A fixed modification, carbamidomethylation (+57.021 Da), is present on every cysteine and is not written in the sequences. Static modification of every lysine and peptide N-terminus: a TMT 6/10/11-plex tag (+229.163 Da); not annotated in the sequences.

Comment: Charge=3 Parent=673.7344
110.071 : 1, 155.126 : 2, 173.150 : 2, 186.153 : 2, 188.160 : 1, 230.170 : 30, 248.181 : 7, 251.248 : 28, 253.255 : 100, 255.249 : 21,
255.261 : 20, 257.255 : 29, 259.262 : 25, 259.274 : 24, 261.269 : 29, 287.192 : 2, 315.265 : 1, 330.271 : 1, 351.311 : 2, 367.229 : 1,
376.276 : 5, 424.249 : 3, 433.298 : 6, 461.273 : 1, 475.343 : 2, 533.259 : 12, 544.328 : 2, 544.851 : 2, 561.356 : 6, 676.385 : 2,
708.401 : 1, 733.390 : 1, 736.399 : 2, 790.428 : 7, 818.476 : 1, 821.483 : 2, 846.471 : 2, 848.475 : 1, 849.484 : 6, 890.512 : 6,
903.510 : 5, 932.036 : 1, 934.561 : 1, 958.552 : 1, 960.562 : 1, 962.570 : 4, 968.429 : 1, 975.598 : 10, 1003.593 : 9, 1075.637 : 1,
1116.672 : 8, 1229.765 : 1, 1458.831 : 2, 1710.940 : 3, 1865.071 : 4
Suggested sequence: GMDKLIINDQGK
Match confidence: 99%
Mods: only the fixed ones
Molecular formula: C80[13C]12H158N19[15N]3O25S
Calculated monoisotopic mass: 2018.1803 Da
Backbone bonds with an ion: 10 of 11
Residues the ladder does not order: M2-D3
Annotated peaks:
230.170 tag ion
287.192 b1
376.276 y1
433.298 y2
533.259 b3
544.328 y3-17
561.356 y3
676.385 y4
790.428 y5
890.512 b4
903.510 y6
1003.593 b5
1116.672 b6
1229.765 b7
1458.831 b9

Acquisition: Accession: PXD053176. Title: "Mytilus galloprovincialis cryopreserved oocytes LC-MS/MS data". Taxon: Mytilus galloprovincialis. Sample details: material: oocytes; multiplexed conditions: seawater control, DMSO 1.5 M, ethylene glycol 1.5 M, each cryoprotectant with flash freezing or monitored slow freezing; fraction: 6. Proteins were subjected to digestion with trypsin. MS instrument: LTQ Orbitrap Elite.